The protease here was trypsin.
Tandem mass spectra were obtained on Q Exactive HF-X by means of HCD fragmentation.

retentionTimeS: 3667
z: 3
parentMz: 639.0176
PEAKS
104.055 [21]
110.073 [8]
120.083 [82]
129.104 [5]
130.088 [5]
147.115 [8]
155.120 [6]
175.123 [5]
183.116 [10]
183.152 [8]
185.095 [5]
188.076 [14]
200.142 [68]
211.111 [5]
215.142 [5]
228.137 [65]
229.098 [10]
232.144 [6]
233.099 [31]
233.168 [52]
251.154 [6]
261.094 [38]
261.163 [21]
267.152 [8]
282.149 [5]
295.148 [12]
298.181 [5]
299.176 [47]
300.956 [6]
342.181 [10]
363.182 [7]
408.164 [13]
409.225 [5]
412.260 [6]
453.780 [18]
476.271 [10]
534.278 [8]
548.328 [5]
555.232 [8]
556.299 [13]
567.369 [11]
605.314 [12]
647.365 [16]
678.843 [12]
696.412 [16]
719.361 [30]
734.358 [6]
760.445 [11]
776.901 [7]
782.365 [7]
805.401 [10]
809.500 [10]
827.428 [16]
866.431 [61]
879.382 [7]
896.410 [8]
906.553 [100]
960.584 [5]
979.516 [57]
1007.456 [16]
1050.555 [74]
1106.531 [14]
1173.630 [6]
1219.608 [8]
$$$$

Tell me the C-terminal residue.
Lysine (K).

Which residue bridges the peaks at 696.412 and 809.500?
The separation is 113.088, consistent with leucine or isoleucine (L/I) at residue mass 113.084.

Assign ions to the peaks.
104.055 imm M
110.073 imm H
120.083 imm F
129.104 y1-18
130.088 y1-17
147.115 y1
233.099 a2
261.094 b2
342.181 LNN internal
408.164 b3
453.780 y8(2+)
534.278 PIEGH internal
555.232 b4
567.369 y5
647.365 PIEGHL internal
696.412 y6
782.365 b6
809.500 y7
879.382 b7-17
896.410 b7
906.553 y8

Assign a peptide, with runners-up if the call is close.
{"MEFFLNNLPIEGHLLK": "99%"}